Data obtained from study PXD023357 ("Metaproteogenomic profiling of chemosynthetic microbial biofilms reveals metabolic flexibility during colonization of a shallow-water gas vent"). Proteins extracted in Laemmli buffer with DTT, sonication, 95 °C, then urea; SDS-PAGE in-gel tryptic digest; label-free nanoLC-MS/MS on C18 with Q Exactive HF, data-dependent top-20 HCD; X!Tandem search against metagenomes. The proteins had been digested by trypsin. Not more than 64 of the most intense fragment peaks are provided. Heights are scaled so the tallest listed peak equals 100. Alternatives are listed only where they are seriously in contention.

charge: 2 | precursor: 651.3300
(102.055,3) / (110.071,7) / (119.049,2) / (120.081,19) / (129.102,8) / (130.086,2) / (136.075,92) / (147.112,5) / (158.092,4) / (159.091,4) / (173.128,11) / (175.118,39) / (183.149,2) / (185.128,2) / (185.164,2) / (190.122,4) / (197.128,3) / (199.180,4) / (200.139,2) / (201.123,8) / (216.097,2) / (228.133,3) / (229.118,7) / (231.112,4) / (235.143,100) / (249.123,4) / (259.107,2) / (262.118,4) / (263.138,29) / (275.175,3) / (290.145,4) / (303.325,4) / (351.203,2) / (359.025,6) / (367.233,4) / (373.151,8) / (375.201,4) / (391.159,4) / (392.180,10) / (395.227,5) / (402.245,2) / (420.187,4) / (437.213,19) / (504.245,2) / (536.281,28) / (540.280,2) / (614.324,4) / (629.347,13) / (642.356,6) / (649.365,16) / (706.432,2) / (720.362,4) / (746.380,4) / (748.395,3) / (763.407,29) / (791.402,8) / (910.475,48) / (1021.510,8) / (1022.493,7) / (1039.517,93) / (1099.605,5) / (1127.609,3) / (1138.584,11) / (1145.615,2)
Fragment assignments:
m/z 175.118: y1 +R
m/z 290.145: y2 +D
m/z 437.213: y3 +F
m/z 536.281: y4 +V
m/z 649.365: y5 +L
m/z 763.407: y6 +N
m/z 910.475: y7 +F
m/z 1039.517: y8 +E
m/z 1138.584: y9 +V
m/z 263.138: b2 +YV
m/z 392.180: b3 +E
m/z 158.092: y1-NH3
m/z 420.187: y3-NH3
m/z 746.380: y6-NH3
m/z 1021.510: y8-H2O
m/z 1022.493: y8-NH3
m/z 235.143: a2
m/z 200.139: int NL-CO
m/z 201.123: int VE-CO
m/z 228.133: int NL
m/z 229.118: int VE
m/z 262.118: int FN
m/z 373.151: int EFN-H2O
m/z 375.201: int FNL
m/z 391.159: int EFN
m/z 504.245: int EFNL
m/z 102.055: Imm-E
m/z 120.081: Imm-F
m/z 136.075: Imm-Y
Sequence: YVEFNLVFDR (confidence 0.99)
Mods: none
Formula: C62H88N14O17
Calculated monoisotopic mass: 1300.6452 Da
Mass error: +0.2 ppm
Explained intensity: 81%
Measured neutral mass: 1300.645 Da